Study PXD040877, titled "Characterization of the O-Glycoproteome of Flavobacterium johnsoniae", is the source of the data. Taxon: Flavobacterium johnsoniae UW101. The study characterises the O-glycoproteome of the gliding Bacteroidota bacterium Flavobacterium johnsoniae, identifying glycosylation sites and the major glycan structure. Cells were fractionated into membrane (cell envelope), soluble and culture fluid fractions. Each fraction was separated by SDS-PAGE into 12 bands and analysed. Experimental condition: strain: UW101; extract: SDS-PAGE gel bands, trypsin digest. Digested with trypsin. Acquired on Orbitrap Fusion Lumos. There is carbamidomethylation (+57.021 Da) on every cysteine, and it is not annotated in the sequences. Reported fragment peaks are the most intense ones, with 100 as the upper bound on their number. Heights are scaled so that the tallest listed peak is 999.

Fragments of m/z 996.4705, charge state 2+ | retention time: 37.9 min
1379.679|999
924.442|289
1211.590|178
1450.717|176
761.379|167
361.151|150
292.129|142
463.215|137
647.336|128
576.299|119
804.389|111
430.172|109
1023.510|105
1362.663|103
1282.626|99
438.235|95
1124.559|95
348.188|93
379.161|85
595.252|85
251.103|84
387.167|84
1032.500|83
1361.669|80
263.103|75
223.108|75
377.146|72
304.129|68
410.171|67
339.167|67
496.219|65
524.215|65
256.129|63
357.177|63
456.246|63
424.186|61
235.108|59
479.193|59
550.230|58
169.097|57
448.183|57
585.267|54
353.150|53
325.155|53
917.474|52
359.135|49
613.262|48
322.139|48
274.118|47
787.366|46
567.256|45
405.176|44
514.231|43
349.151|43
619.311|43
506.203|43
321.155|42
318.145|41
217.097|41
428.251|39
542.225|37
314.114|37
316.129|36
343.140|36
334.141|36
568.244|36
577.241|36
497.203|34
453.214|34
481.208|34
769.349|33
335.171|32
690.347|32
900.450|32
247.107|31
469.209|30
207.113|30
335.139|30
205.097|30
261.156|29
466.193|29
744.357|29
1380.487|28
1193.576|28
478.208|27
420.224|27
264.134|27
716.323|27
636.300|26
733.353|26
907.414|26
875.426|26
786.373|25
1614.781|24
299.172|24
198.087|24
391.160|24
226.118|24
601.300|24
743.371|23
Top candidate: SGFSYAPASTVYNAIDSNK (99%)
Mods: none
Elemental formula: C88H130N22O31
Calculated monoisotopic mass: 1990.9272 Da
Matched intensity: 65%
Bonds covered: 15 of 18
Marked peaks: 169.097 int AP, 205.097 int GF, 207.113 int FS-28, 217.097 int FS-18, 223.108 int SY-28, 235.108 int FS, 251.103 int SY, 256.129 int PAS, 261.156 y2, 264.134 a3, 274.118 b3-18, 292.129 b3, 299.172 int NAI, 304.129 int SYA-18, 322.139 int SYA, 348.188 y3, 349.151 int YNA, 357.177 int PAST, 361.151 b4-18, 379.161 b4, 456.246 int PASTV, 463.215 y4, 469.209 int FSYA, 514.231 a5, 524.215 b5-18, 542.225 b5, 576.299 y5, 585.267 a6, 595.252 b6-18, 613.262 b6, 619.311 int PASTVY, 647.336 y6, 690.347 y13^2, 743.371 y7-18, 744.357 y7-17, 761.379 y7, 907.414 y8-17, 924.442 y8, 1023.510 y9, 1124.559 y10, 1193.576 y11-18, 1211.590 y11, 1282.626 y12, 1361.669 y13-18, 1362.663 y13-17, 1379.679 y13, 1450.717 y14